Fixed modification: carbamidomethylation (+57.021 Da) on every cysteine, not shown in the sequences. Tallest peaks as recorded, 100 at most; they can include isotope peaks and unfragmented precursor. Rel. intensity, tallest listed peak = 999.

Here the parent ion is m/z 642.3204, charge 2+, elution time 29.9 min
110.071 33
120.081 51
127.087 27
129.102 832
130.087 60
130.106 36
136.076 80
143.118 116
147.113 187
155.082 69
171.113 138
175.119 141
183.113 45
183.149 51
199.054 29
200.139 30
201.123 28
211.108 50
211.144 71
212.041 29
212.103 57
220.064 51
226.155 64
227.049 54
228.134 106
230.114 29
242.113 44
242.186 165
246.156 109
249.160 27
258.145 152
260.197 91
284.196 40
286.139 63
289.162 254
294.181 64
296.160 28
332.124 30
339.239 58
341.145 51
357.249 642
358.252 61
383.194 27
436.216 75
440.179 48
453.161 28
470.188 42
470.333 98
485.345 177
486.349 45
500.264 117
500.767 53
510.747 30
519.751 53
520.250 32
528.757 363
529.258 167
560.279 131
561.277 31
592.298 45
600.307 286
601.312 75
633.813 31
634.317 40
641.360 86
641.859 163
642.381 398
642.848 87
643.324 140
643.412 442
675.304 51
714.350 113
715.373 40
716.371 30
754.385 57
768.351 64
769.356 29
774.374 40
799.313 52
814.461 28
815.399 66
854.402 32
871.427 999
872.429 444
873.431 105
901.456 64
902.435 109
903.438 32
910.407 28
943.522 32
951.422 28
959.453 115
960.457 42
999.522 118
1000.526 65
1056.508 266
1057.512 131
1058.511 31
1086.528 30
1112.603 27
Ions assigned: 175.119 [y(1) +R]; 289.162 [y(2) +N]; 600.307 [y(5) +PVD]; 714.350 [y(6) +N]; 815.399 [y(7) +T]; 902.435 [y(8) +S]; 959.453 [y(9) +G]; 1056.508 [y(10) +P]; 528.757 [y(10) 2+]; 228.134 [b(2) +IN]; 519.751 [y(10)-H2O 2+]; 211.108 [b(2)-NH3]; 200.139 [a(2)]; 633.813 [precursor-NH3 2+]; 242.113 [PGS internal]; 520.250 [y(10)-H2O 2+ iso1]; 529.258 [y(10) 2+ iso1]; 601.312 [y(5) iso1]; 634.317 [precursor-NH3 2+ iso1]; 903.438 [y(8) iso1]; 960.457 [y(9) iso1]; 1057.512 [y(10) iso1]; 1058.511 [y(10) iso2]
Likeliest peptide: INPGSTNPVDNR
Assignment confidence: 99%
Modifications: none
Elemental formula: C52H86N18O20
Theoretical neutral mass: 1282.6266 Da
Bond coverage: 8 of 11
Taxon: Tenebrio molitor

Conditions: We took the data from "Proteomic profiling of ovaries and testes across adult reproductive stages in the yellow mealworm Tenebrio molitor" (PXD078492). Material from Tenebrio molitor was analysed. Sample details: material: ovary; time: 1 days post-eclosion. Proteolysis: trypsin. Acquisition: HCD on Q Exactive HF.